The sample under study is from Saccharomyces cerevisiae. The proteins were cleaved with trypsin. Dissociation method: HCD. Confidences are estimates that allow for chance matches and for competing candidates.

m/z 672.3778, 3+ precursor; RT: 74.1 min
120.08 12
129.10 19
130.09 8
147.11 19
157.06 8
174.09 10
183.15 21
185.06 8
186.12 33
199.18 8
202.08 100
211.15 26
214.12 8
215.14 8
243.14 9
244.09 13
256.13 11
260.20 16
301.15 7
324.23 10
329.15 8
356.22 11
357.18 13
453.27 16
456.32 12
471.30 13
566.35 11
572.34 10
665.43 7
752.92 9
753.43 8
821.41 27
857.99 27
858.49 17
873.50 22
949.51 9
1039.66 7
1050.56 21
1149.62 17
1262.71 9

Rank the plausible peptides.
SNVPLIELVTKPDFSDIK
P(correct): 99%

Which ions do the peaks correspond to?
y_1 +K = 147.11 | y_2 +I = 260.20 | y_7 = 821.41 | y_8 +K = 949.51 | y_9 +T = 1050.56 | y_10 +V = 1149.62 | y_11 +L = 1262.71 | y_13²⁺ +IE = 752.92 | y_15²⁺ +PL = 857.99 | b_2 +SN = 202.08 | b_3 +V = 301.15 | b_7 = 753.43 | y_1-H2O = 129.10 | y_1-NH3 = 130.09 | b_2-NH3 = 185.06 | a_2 = 174.09 | internal-PL-CO = 183.15 | internal-NV-CO = 186.12 | internal-PL = 211.15 | internal-NV = 214.12 | internal-IE-CO = 215.14 | internal-IE = 243.14 | internal-PLI = 324.23 | internal-LIE = 356.22 | internal-PLIE = 453.27 | internal-PLIEL = 566.35 | imm(F) = 120.08

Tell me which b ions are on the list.
b2, b3 and b7.

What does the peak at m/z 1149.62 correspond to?
What appears at m/z 1149.62 is y_10, namely the last 10 residues (VTKPDFSDIK), charge 1+.